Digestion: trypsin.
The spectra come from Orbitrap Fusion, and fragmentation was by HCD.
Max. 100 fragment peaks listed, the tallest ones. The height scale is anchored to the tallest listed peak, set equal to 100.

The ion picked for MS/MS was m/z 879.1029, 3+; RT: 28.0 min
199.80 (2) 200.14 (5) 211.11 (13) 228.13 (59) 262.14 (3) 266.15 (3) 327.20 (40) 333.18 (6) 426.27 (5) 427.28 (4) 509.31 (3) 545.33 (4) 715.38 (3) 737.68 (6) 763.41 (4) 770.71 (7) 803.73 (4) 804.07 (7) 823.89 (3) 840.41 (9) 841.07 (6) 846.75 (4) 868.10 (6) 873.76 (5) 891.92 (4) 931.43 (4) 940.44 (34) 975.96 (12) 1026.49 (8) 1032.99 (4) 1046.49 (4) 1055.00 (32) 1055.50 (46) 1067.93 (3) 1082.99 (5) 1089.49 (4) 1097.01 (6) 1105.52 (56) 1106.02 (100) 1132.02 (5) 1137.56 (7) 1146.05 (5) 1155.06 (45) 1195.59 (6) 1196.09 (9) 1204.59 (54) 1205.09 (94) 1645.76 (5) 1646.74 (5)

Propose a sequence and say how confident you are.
{"VQVVTGTAPHGQGHETSWSMIVADK": "secure"}

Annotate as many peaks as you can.
262.14 is y(2) +DK, 333.18 is y(3) +A, 545.33 is y(5) +IV, 763.41 is y(7) +SM, 1137.56 is y(10) +TSW, 1645.76 is y(15), 891.92 is y(16)^2 +H, 940.44 is y(17)^2 +P, 975.96 is y(18)^2 +A, 1026.49 is y(19)^2 +T, 1055.00 is y(20)^2 +G, 1105.52 is y(21)^2 +T, 1155.06 is y(22)^2 +V, 1204.59 is y(23)^2 +V, 228.13 is b(2) +VQ, 327.20 is b(3) +V, 426.27 is b(4) +V, 931.43 is y(17)-18^2, 1046.49 is y(20)-17^2, 1097.01 is y(21)-17^2, 1146.05 is y(22)-18^2, 1195.59 is y(23)-18^2, 1196.09 is y(23)-17^2, 211.11 is b(2)-17, 509.31 is b(5)-18, 200.14 is a(2), 1055.50 is y(20)^2 M+1, 1106.02 is y(21)^2 M+1, 1205.09 is y(23)^2 M+1